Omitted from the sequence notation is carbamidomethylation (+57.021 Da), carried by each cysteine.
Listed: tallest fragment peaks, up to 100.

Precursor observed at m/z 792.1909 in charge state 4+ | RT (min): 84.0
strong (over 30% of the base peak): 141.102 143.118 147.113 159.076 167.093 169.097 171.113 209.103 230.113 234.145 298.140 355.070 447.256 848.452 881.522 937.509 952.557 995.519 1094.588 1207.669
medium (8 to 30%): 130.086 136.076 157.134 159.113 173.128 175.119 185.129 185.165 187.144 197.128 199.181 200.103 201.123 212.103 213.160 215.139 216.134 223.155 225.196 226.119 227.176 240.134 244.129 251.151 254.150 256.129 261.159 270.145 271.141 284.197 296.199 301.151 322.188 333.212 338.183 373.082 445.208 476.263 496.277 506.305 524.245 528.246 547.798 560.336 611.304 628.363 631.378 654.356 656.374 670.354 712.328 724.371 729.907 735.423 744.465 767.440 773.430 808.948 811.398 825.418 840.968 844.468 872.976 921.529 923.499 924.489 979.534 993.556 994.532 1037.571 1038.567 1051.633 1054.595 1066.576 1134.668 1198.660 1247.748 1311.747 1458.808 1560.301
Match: AVLSKEYGFVLLTGAASFIM[Oxidation]VAHLAINVSK
Assignment confidence: almost certain
Monoisotopic mass: 3164.7308 Da; Precursor mass error: +1.2 ppm; Backbone bonds with an ion: 25 of 29; Source protein: Glutathione S-transferase 3, mitochondrial (MGST3, O14880); Species: Homo sapiens
What each peak is: 147.113 y1, 234.145 y2, 333.212 y3, 447.256 y4, 560.336 y5, 631.378 y6, 744.465 y7, 881.522 y8, 952.557 y9, 1051.633 y10, 1198.660 y11, 1311.747 y12, 656.374 y12^2, 1458.808 y13, 729.907 y13^2, 773.430 y14^2, 808.948 y15^2, 844.468 y16^2, 872.976 y17^2, 923.499 y18^2, 171.113 b2, 284.197 b3, 628.363 b6, 848.452 b8, 995.519 b9, 1094.588 b10, 547.798 b10^2, 1207.669 b11, 130.086 y1-NH3, 216.134 y2-H2O, 1134.668 y11-CH4SO, 1247.748 y12-CH4SO, 143.118 a2, 157.134 LA-CO internal, 159.076 TG internal, 173.128 LS-CO internal, 185.129 LA internal, 185.165 VL-CO internal, 187.144 LT-CO internal, 197.128 LT-H2O internal, 199.181 LL-CO internal, 200.103 GAA internal, 201.123 LS internal, 209.103 AH internal, 212.103 TGA-H2O internal, 213.160 VL internal, 215.139 LT internal, 223.155 HL-CO internal, 227.176 LL internal, 230.113 TGA internal, 251.151 HL internal, 261.159 FI internal, 301.151 NVS internal, 322.188 AHL internal, 136.076 Imm-Y

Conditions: Organism(s): Homo sapiens. Conditions of this sample: clinical group: histologically normal; time: fetal; material: heart; extract: SDS-PAGE gel protein fractionation; method: gel fractionation, LTQ Orbitrap Velos; fraction: 23. Digestion was done with trypsin. The technique used to fragment the peptides was HCD.